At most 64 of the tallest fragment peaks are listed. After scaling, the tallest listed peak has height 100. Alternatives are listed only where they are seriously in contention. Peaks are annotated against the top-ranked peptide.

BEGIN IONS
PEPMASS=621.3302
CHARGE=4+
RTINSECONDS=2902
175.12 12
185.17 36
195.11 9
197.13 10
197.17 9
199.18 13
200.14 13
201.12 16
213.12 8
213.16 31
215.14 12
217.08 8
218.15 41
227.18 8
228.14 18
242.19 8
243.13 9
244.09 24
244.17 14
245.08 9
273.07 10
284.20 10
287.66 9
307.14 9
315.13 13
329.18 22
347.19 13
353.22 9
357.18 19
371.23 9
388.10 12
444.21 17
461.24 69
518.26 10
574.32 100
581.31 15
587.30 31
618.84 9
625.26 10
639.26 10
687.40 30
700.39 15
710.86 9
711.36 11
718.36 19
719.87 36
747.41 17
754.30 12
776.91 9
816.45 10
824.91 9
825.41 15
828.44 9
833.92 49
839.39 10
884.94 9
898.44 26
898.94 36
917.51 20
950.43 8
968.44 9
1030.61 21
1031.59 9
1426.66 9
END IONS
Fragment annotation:
y2 +AK 218.15
y3 +E 347.19
y4 +N 461.24
y5 +L 574.32
y5²⁺ 287.66
y6 +L 687.40
y7 +E 816.45
b2 +KL 242.19
b3 +E 371.23
b5 +SE 587.30
b6 +L 700.39
b7 +Q 828.44
b10²⁺ +TLH(cam) 618.84
b12²⁺ +SD 719.87
b14²⁺ +LD 833.92
b15²⁺ +E 898.44
y2-H2O 200.14
y2-NH3 201.12
y3-H2O 329.18
y4-NH3 444.21
b3-H2O 353.22
b12-H2O²⁺ 710.86
b14-H2O²⁺ 824.91
int. TL-H2O 197.13
int. LL-CO 199.18
int. TL 215.14
int. ES 217.08
int. LL 227.18
int. LN 228.14
int. LE 243.13
int. NE 244.09
int. DE 245.08
int. NEA 315.13
int. LNE 357.18
b12-H2O²⁺ M+1 711.36
b14-H2O²⁺ M+1 825.41
b15²⁺ M+1 898.94
First choice: KLESELQTLH(cam)SDLDELLNEAK
Chance of being right: 70%
Alternatives: none found
Precursor neutral mass: 2481.292 Da

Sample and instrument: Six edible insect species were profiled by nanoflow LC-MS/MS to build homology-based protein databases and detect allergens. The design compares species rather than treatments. The sample: material: dried whole insect powder. Proteolysis was carried out with trypsin. Spectra from Q Exactive HF.